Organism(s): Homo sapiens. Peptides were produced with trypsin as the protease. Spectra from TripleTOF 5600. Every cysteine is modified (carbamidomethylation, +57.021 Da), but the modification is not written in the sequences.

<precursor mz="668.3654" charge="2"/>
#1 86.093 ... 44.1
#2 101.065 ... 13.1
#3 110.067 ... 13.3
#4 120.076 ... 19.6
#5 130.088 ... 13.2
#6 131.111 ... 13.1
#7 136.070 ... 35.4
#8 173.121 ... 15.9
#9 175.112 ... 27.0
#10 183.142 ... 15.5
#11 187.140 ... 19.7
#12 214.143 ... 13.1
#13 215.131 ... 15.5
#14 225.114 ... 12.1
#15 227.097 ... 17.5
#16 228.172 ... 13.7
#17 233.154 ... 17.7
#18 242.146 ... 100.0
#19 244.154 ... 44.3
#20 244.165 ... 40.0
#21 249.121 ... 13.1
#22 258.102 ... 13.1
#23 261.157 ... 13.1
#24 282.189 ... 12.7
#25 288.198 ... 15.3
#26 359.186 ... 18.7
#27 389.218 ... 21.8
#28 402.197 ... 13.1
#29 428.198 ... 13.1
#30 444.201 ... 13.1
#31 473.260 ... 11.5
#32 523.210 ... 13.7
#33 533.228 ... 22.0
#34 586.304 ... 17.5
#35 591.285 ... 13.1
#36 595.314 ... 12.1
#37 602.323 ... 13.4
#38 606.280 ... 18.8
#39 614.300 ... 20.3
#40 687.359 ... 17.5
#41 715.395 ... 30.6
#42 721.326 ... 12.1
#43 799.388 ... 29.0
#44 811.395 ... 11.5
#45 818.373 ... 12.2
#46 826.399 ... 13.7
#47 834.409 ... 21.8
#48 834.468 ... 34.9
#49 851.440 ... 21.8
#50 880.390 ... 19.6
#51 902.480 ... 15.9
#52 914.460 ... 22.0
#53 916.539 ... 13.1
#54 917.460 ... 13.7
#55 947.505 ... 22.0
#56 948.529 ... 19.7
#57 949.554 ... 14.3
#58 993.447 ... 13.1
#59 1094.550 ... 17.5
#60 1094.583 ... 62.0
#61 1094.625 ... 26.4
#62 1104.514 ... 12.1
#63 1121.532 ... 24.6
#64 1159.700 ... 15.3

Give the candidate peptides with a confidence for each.
LQFIFTNIDPK (confidence 99%)

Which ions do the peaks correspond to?
b2 242.146; y9 1094.583; imm L/I 86.093; y2 244.165; y8 947.505; b3 389.218; y7 834.409; y3 359.186; y5 586.304; y6 687.359; y1-NH3 130.088; TNID internal 444.201